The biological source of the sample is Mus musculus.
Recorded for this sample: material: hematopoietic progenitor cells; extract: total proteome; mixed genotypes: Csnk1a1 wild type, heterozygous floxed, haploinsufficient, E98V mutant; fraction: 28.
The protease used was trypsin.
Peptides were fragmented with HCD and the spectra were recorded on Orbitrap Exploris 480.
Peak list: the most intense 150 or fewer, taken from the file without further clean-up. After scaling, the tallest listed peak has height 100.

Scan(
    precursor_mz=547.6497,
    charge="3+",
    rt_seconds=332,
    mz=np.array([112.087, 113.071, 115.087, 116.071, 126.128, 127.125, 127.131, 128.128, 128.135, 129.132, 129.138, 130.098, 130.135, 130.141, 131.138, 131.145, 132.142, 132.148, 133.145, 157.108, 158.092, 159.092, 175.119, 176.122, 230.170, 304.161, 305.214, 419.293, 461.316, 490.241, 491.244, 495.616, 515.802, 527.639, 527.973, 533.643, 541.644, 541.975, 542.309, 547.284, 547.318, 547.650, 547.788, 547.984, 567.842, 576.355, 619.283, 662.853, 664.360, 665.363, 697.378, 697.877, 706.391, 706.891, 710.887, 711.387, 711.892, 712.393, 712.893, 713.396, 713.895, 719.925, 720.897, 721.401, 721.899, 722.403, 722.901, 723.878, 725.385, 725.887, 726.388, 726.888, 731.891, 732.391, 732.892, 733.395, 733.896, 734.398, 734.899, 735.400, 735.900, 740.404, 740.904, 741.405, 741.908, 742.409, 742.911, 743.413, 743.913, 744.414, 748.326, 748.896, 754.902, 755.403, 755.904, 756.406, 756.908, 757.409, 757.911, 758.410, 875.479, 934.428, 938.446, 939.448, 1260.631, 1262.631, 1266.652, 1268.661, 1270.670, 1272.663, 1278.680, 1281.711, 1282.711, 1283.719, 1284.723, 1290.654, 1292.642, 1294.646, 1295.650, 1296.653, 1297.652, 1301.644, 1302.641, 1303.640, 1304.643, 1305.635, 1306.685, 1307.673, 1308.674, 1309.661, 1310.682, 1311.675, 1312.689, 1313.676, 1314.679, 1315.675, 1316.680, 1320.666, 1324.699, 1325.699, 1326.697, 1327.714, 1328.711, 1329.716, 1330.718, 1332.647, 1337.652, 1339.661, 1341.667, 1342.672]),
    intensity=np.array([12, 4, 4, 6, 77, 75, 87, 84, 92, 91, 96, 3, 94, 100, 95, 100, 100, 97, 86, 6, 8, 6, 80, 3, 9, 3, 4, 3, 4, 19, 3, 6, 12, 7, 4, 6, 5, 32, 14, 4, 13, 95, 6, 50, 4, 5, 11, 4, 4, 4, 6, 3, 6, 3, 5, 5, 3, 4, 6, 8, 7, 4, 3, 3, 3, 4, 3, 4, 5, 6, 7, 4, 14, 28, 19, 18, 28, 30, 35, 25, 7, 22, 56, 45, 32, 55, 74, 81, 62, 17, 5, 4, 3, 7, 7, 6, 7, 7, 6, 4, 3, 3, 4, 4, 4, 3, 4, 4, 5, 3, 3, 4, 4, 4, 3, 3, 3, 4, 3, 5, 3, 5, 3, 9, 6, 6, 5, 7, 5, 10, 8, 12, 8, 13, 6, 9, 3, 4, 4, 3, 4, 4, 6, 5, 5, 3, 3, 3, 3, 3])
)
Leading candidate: [+304.2071]-RK[+304.2071]EEWER
P(correct): 99%
Chemical formula: C60[13C]14H119N17[15N]4O20
Error: -1.1 ppm
Intensity explained: 59%
Bonds covered: 6 of 6
Precursor neutral mass: 1639.927 Da
Peak identities: 175.119: y1 | 304.161: y2 | 490.241: y3 | 619.283: y4 | 748.326: y5 | 461.316: b1 | 576.355: b4 2+ | 157.108: y1-H2O | 158.092: y1-NH3 | 567.842: b4-NH3 2+ | 541.644: precursor-H2O 3+ | 541.975: precursor-NH3 3+ | 547.650: precursor 3+ | 112.087: imm. R-NH3 | 159.092: imm. W | 305.214: cleaved tag | 126.128: tag reporter | 127.125: tag reporter | 127.131: tag reporter | 128.128: tag reporter | 128.135: tag reporter | 129.132: tag reporter | 129.138: tag reporter | 130.135: tag reporter | 130.141: tag reporter | 131.138: tag reporter | 131.145: tag reporter | 132.142: tag reporter | 132.148: tag reporter | 133.145: tag reporter | 176.122: y1 isotope | 491.244: y3 isotope | 542.309: precursor-NH3 3+ isotope | 547.984: precursor 3+ isotope